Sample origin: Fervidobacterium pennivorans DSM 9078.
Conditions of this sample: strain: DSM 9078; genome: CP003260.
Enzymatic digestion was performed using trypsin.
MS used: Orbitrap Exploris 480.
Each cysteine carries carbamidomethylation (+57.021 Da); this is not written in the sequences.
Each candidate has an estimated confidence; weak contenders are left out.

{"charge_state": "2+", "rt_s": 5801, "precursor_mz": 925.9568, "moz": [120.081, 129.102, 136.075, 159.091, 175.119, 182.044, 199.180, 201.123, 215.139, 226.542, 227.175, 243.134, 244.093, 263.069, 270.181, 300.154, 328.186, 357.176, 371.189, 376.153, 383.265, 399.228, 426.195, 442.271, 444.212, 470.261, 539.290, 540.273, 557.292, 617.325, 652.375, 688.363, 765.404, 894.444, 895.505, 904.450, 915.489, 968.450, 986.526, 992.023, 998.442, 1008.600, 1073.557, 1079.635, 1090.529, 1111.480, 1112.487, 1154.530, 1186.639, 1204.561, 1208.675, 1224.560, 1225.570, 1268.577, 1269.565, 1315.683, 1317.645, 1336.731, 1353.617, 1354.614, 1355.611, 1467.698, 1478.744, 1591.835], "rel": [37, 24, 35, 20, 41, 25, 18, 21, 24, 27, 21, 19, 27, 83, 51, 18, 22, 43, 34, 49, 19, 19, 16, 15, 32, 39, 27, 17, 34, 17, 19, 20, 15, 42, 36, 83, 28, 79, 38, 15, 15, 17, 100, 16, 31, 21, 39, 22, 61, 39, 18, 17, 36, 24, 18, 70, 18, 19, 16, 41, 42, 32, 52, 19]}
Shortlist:
1. VDIAALNWPSYLDAM[Oxidation]R (0.90)
Modifications: oxidation on M15; Theoretical neutral mass: 1849.9033 Da; Explained intensity: 20%; Cleavages seen: 7 of 15; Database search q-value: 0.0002; Protein's organism: Fervidobacterium pennivorans; Neutral mass: 1849.899 Da; Order not shown by the fragments: V1-I3, P9-M15
What each peak is:
136.075	imm(Y)
159.091	imm(W)
175.119	y1
328.186	b3
399.228	b4
470.261	b5
904.450	y8-CH4SO
968.450	y8
1090.529	y9-CH4SO
1154.530	y9
1268.577	y10
Probably mixed in: IGVLLELNCETDFVAR, 2+, precursor 924.98. Ions: b3 270.181, b4 383.265, y9 1111.480, y10 1224.560, y11 1353.617